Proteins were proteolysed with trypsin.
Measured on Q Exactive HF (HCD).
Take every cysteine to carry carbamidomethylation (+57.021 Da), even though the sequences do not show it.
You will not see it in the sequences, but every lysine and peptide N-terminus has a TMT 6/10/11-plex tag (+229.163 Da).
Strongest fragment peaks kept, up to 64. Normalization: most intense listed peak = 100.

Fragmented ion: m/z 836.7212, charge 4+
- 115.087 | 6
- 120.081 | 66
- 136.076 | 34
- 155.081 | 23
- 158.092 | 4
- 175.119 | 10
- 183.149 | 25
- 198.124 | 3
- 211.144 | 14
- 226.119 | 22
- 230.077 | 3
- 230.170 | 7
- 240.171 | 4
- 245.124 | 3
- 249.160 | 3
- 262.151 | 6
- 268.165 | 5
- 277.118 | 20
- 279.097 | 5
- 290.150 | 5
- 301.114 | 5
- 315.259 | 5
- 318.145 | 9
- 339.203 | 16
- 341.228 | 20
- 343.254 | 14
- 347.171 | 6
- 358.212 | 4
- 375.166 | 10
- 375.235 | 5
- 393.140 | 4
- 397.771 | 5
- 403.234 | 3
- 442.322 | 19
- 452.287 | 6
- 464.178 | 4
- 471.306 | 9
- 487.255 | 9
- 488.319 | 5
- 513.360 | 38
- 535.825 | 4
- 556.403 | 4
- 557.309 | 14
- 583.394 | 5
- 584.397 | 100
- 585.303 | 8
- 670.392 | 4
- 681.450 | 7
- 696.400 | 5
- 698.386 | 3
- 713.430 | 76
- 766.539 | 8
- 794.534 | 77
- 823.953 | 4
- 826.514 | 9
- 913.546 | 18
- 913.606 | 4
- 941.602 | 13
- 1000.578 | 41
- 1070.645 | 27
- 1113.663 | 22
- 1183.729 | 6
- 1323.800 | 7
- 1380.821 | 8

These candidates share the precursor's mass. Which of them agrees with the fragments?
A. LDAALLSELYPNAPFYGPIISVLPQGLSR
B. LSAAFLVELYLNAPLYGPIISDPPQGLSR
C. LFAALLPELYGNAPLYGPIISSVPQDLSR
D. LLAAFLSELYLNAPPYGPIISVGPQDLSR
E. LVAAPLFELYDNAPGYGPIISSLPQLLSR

Answer: E

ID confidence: 99%
What each peak is: {"imm(F)": 120.081, "imm(Y)": 136.076, "internal PG": 155.081, "y1-NH3": 158.092, "y1": 175.119, "internal PL-CO": 183.149, "internal PQ-CO": 198.124, "internal PL": 211.144, "internal PQ": 226.119, "internal DN": 230.077, "cleaved tag": 230.170, "y2-NH3": 245.124, "y2": 262.151, "internal GPI": 268.165, "internal FE": 277.118, "internal YD": 279.097, "internal DNA": 301.114, "a1": 315.259, "internal PGY": 318.145, "internal LPQ": 339.203, "b1": 343.254, "y3-NH3": 358.212, "internal PGYG": 375.166, "y3": 375.235, "internal YDN": 393.140, "b2": 442.322, "internal LPQL": 452.287, "internal YDNA": 464.178, "internal PLFE": 487.255, "y4": 488.319, "b3": 513.360, "a4": 556.403, "b4": 584.397, "internal PGYGPI": 585.303, "b5": 681.450, "y6-NH3": 696.400, "y6": 713.430, "a6": 766.539, "b6": 794.534, "y7": 826.514, "y8": 913.546, "a7": 913.606, "b7": 941.602, "y9": 1000.578, "b8": 1070.645, "y10": 1113.663, "b9": 1183.729, "y12": 1323.800, "y13": 1380.821}